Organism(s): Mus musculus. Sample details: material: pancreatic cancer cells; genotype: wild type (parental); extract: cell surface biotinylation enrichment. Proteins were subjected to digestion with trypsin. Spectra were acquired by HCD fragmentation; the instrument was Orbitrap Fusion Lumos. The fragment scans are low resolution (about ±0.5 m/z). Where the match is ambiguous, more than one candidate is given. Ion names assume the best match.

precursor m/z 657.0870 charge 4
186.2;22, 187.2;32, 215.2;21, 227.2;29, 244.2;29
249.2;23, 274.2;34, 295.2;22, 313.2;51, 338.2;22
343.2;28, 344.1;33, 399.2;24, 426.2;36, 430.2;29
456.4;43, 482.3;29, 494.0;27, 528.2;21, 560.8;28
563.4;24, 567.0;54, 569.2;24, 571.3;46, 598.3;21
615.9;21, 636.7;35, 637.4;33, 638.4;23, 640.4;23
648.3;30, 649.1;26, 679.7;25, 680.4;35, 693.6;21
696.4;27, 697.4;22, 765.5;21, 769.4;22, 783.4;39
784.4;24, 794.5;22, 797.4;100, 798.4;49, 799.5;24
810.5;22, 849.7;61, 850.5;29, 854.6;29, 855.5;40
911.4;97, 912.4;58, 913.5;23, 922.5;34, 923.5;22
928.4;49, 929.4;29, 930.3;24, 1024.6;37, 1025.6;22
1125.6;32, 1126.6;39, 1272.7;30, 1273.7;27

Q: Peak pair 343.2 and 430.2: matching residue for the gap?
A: For a gap of 87.0, the match is serine (S), with residue mass 87.0.

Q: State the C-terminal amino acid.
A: Lysine, symbol K.

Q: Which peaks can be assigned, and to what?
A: 295.2 b3-H2O, 313.2 b3, 343.2 y3, 399.2 b7++, 430.2 y4, 456.4 y9++, 563.4 y11++, 567.0 y16+++, 571.3 b5, 636.7 y12++, 640.4 a6, 693.6 y13++, 696.4 y6, 769.4 a7, 783.4 y7, 784.4 y7 M+1, 797.4 b7, 798.4 b7 M+1, 849.7 y16++, 911.4 y9, 912.4 y9 M+1, 928.4 b8, 929.4 b8 M+1, 1024.6 y10, 1125.6 y11, 1272.7 y12, 1273.7 y12 M+1

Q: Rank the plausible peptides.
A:
  AKLEEPEMPSQLFTLGASEHSPVK: high, 99%

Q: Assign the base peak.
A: The peak at m/z 797.4 is assigned to b7, which represents the first 7 residues (AKLEEPE), charge 1+.

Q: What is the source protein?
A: Nectin-2 (Nectin2, P32507), residues 404 to 427.

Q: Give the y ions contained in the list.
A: y3, y4, y6, y7, y9, y10, y11, y12, y13 and y16.